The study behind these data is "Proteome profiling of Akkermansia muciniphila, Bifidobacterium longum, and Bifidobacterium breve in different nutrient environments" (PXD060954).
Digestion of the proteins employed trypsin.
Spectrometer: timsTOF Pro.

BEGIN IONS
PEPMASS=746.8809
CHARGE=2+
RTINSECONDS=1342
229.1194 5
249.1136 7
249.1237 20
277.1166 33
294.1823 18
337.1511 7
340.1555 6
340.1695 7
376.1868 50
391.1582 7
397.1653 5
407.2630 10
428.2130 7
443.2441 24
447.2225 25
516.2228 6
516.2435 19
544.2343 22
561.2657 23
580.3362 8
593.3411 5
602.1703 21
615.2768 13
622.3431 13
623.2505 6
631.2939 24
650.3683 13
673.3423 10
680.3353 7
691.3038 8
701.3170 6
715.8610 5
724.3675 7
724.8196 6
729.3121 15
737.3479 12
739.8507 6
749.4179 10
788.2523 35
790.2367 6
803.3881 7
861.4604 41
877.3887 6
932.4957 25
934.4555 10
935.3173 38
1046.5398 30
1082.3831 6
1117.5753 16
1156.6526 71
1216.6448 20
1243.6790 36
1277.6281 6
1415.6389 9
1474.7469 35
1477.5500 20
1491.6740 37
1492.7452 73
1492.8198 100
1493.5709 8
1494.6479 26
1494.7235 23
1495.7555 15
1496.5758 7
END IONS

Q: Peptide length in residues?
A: Length: 13 residues.

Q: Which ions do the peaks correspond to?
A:
- 249.12: a2+
- 277.12: b2+
- 294.18: y2+
- 376.19: b3+
- 407.26: y3+
- 447.22: b4+
- 544.23: b5-NH3+
- 561.27: b5+
- 593.34: y4+
- 615.28: b6-NH3+
- 650.37: y5+
- 673.34: y12++
- 729.31: b7-NH3+
- 861.46: y7+
- 932.50: y8+
- 1046.54: y9+
- 1117.58: y10+
- 1216.64: y11+
- 1492.75: precursor+

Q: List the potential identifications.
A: FEVANANPGWLFK
Chance of being right: 0.99
Runners-up: none close